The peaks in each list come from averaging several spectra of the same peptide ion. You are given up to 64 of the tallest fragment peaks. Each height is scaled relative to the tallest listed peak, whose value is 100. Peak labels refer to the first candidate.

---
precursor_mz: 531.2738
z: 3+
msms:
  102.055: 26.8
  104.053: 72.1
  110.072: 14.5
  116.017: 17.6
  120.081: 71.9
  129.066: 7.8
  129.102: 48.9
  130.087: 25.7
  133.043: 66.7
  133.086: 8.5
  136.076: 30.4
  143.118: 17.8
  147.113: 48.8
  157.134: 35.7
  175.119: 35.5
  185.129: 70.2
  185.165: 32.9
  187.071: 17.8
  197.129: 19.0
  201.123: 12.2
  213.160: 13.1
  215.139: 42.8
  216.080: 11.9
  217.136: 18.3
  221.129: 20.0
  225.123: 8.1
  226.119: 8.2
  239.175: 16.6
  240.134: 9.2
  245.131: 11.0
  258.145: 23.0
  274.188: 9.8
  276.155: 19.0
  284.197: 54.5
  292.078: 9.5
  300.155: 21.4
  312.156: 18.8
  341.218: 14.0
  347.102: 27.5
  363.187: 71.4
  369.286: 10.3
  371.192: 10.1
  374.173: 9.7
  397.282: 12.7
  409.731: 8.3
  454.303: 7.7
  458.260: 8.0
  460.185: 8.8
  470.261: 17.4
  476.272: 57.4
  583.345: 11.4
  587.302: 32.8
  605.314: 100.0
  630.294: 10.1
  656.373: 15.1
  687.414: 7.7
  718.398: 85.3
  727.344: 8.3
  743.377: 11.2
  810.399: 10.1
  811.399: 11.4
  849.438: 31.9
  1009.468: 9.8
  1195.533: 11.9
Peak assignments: y1 (147.113), y2 (276.155), y3 (363.187), y4 (476.272), y5 (605.314), y6 (718.398), y7 (849.438), y8 (1009.468), y10 (1195.533), b2 (185.129), b3 (284.197), b4 (397.282), b5 (454.303), b6 (583.345), b7 (743.377), y1-H2O (129.102), y1-NH3 (130.087), y2-H2O (258.145), y4-H2O (458.260), y5-H2O (587.302), a2 (157.134), a4 (369.286), int. VI-CO (185.165), int. GE (187.071), int. LS (201.123), int. VI (213.160), int. MI-CO (217.136), int. MI (245.131), int. C(cam)M (292.078), int. IGE (300.155), int. AVIG (341.218), int. GEC(cam) (347.102), int. MIE (374.173), int. IGEC(cam) (460.185), Imm-E (102.055), Imm-M (104.053), Imm-C(cam) (133.043)
Peptide call: IAVIGEC(cam)MIELSEK - confident, 99%
Modified residues: carbamidomethylation on C7
Elemental formula: C68H118N16O23S2
Backbone bonds with an ion: 12 of 13
From protein: 2-dehydro-3-deoxygluconokinase (kdgK, P37647)
Organism: Escherichia coli

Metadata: organism=Escherichia coli. Fragmentation was done with HCD.